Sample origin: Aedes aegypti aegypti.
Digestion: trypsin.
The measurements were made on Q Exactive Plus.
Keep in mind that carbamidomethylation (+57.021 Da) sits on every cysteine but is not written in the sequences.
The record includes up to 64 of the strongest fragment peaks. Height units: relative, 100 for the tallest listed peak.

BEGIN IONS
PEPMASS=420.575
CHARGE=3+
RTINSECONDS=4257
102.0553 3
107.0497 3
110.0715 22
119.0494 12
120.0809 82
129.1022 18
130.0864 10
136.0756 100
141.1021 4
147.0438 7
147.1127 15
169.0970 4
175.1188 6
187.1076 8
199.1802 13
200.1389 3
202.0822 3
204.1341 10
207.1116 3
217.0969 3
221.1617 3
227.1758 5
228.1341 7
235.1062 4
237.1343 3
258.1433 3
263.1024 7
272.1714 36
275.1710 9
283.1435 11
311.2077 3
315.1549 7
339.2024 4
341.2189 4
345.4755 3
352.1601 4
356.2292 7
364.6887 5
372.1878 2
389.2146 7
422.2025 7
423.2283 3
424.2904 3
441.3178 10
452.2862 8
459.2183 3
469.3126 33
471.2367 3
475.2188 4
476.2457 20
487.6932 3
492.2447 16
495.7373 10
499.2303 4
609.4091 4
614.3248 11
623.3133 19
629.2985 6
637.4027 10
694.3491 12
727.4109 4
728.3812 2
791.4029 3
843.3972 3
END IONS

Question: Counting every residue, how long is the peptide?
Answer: The peptide is 12 residues long.

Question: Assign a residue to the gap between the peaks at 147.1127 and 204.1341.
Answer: The step is 57.0214; glycine (G) has residue mass 57.0215 and matches it.

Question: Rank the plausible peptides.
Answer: {"KLNIPAFSNAGK": "99%"}

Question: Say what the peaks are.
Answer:
  120.08 immonium F
  129.10 y1-H2O
  130.09 y1-NH3
  147.11 y1
  187.11 y2-NH3
  204.13 y2
  258.14 y3-NH3
  275.17 y3
  339.20 b3-NH3
  341.22 LNI internal
  356.23 b3
  372.19 y4-NH3
  389.21 y4
  441.32 a4
  452.29 b4-NH3
  459.22 y5-NH3
  469.31 b4
  476.25 y5
  609.41 a6
  623.31 y6
  637.40 b6
  694.35 y7
  791.40 y8

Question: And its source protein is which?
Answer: AAEL006102-PA (AaeL_AAEL006102, Q177L3), residues 30 to 41 (other genes whose proteins hold it: 2).

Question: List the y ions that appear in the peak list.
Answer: y1, y2, y3, y4, y5, y6, y7 and y8.

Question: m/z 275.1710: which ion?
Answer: The m/z 275.1710 peak is y3, meaning the last 3 residues (AGK), charge 1+.